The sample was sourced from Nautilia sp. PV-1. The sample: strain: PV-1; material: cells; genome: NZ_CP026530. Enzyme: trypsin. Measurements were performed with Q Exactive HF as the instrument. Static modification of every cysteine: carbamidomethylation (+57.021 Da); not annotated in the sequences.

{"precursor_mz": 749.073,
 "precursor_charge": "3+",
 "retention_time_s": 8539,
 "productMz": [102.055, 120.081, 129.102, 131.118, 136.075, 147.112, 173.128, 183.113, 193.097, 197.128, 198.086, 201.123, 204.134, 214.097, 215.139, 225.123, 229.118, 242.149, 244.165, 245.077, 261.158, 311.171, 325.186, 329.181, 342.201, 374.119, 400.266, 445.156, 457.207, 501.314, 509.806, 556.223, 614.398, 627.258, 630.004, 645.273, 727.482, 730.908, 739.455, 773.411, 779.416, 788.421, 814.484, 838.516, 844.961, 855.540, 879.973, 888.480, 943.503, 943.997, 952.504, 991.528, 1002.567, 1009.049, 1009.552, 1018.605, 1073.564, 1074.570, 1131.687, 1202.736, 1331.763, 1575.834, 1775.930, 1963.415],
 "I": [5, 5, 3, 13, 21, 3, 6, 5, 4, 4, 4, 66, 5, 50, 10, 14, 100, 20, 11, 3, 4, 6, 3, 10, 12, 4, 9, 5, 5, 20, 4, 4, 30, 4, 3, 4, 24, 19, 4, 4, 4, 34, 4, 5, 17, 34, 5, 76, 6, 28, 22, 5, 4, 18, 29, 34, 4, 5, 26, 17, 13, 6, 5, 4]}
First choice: VELQSLDEEALYQILTRPK, 99%
Modifications: none
Chemical formula: C100H165N25O33
Monoisotopic mass: 2244.2002 Da
Intensity explained: 80%
Bond coverage: 17 of 18
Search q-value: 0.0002
Neutral mass: 2244.197 Da
Order taken from the database: E9-A10
Labelled peaks: y(1)+ (147.112) | y(2)+ (244.165) | y(3)+ (400.266) | y(4)+ (501.314) | y(5)+ (614.398) | y(6)+ (727.482) | y(7)+ (855.540) | y(8)+ (1018.605) | y(8)++ (509.806) | y(9)+ (1131.687) | y(11)+ (1331.763) | y(12)++ (730.908) | y(13)+ (1575.834) | y(13)++ (788.421) | y(14)++ (844.961) | y(15)++ (888.480) | y(16)++ (952.504) | y(17)++ (1009.049) | y(18)++ (1073.564) | b(2)+ (229.118) | b(3)+ (342.201) | y(1)-H2O+ (129.102) | y(7)-NH3+ (838.516) | y(13)-H2O++ (779.416) | y(15)-NH3++ (879.973) | y(16)-H2O++ (943.503) | y(16)-NH3++ (943.997) | a(2)+ (201.123) | int(LT-H2O) (197.128) | int(LT) (215.139) | int(LQ) (242.149) | int(DE) (245.077) | int(LQS-H2O) (311.171) | int(LQS) (329.181) | int(DEE) (374.119) | int(DEEA) (445.156) | immonium E (102.055) | immonium Y (136.075) | y(17)++ isotope (1009.552)